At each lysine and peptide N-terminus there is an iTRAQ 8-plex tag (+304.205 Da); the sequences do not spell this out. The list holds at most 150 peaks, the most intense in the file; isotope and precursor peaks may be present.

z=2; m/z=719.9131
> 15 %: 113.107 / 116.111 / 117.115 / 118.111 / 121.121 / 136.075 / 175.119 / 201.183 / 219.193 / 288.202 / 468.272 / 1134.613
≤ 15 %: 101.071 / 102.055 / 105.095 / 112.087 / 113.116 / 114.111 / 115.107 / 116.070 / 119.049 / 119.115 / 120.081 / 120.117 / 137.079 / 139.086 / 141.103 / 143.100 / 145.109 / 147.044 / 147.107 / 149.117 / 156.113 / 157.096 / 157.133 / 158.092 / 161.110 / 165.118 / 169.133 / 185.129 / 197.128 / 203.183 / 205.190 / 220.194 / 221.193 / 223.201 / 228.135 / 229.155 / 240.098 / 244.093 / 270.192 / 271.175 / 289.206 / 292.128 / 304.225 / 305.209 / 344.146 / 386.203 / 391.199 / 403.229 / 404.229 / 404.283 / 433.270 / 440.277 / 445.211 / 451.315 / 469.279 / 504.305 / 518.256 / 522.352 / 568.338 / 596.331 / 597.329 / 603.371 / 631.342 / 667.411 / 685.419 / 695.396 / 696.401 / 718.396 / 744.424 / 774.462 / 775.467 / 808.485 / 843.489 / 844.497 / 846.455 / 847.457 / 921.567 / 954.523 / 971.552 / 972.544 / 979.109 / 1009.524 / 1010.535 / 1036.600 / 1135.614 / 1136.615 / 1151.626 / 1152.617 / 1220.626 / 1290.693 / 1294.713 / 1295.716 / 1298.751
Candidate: YQVILDDLR (prob. 0.99)
Elemental formula: C58[13C]7H107N16[15N]O19 | Theoretical neutral mass: 1437.8134 Da | From protein: Keratin 18a, tandem duplicate 1 (A0A3Q1G7P9) | Protein positions: 139-147 | Taxon: Acanthochromis polyacanthus | Residues whose order the peaks leave open: none
Peak annotations: 175.119 -> y1 +R, 288.202 -> y2 +L, 403.229 -> y3 +D, 518.256 -> y4 +D, 631.342 -> y5 +L, 744.424 -> y6 +I, 843.489 -> y7 +V, 971.552 -> y8 +Q, 468.272 -> b1 +Y, 596.331 -> b2 +Q, 695.396 -> b3 +V, 808.485 -> b4 +I, 921.567 -> b5 +L, 1036.600 -> b6 +D, 1151.626 -> b7 +D, 158.092 -> y1-NH3, 270.192 -> y2-H2O, 271.175 -> y2-NH3, 386.203 -> y3-NH3, 954.523 -> y8-NH3, 440.277 -> a1, 568.338 -> a2, 667.411 -> a3, 228.135 -> internal QV, 344.146 -> internal LDD, 101.071 -> immonium Q, 112.087 -> immonium R-NH3, 136.075 -> immonium Y, 113.107 -> tag reporter, 113.116 -> tag reporter, 114.111 -> tag reporter, 115.107 -> tag reporter, 116.111 -> tag reporter, 117.115 -> tag reporter, 118.111 -> tag reporter, 119.115 -> tag reporter, 120.117 -> tag reporter, 121.121 -> tag reporter, 137.079 -> immonium Y+i, 289.206 -> y2+i, 404.229 -> y3+i, 469.279 -> b1+i, 597.329 -> b2+i, 696.401 -> b3+i, 844.497 -> y7+i

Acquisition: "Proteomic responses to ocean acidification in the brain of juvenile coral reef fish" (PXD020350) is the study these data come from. The biological material was derived from Acanthochromis polyacanthus. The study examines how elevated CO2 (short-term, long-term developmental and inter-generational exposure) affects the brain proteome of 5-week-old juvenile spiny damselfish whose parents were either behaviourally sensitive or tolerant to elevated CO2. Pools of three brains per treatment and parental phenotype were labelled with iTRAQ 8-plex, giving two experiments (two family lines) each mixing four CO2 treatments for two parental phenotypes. Recorded for this sample: material: whole brain; time: juvenile, 5 weeks old; extract: protein, tryptic peptides, SCX fractionated; mixed channels: control and elevated CO2 (short-term, long-term, inter-generational) for sensitive and tolerant parental phenotypes. Protein cleavage by trypsin. MS/MS acquired on Q Exactive HF.